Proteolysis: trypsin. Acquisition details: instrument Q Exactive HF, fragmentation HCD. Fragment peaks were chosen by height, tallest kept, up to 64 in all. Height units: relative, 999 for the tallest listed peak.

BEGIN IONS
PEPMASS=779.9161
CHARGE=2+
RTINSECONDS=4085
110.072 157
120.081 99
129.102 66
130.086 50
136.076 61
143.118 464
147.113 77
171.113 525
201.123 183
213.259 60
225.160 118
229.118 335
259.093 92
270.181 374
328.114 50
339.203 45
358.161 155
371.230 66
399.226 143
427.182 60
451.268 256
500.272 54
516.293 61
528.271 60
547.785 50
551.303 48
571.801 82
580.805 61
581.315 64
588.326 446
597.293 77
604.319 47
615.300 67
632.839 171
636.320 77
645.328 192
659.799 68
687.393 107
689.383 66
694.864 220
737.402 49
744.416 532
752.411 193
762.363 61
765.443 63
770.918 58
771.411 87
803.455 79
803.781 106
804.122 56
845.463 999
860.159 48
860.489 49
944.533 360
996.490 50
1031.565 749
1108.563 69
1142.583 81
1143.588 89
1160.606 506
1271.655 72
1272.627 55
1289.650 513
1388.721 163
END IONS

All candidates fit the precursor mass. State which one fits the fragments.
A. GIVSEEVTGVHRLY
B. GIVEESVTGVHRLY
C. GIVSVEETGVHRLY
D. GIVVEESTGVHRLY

Result: B, GIVEESVTGVHRLY. b and y ions matched to peaks: 16 for A, 21 for B, 14 for C and 14 for D.

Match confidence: 0.99
Assigned peaks: 451.268 = y3, 588.326 = y4, 687.393 = y5, 744.416 = y6, 845.463 = y7, 944.533 = y8, 1031.565 = y9, 1160.606 = y10, 580.805 = y10^2+, 1289.650 = y11, 645.328 = y11^2+, 1388.721 = y12, 694.864 = y12^2+, 171.113 = b2, 270.181 = b3, 399.226 = b4, 528.271 = b5, 615.300 = b6, 1108.563 = b11, 632.839 = b12^2+, 689.383 = b13^2+, 1143.588 = y10-17, 571.801 = y10-18^2+, 1272.627 = y11-17, 636.320 = y11-18^2+, 597.293 = b6-18, 143.118 = a2, 371.230 = a4, 500.272 = a5, 770.918 = precursor-18^2+, 771.411 = precursor-17^2+, 201.123 = internal VT, 229.118 = internal VE, 259.093 = internal EE, 358.161 = internal VEE, 110.072 = immonium H, 136.076 = immonium Y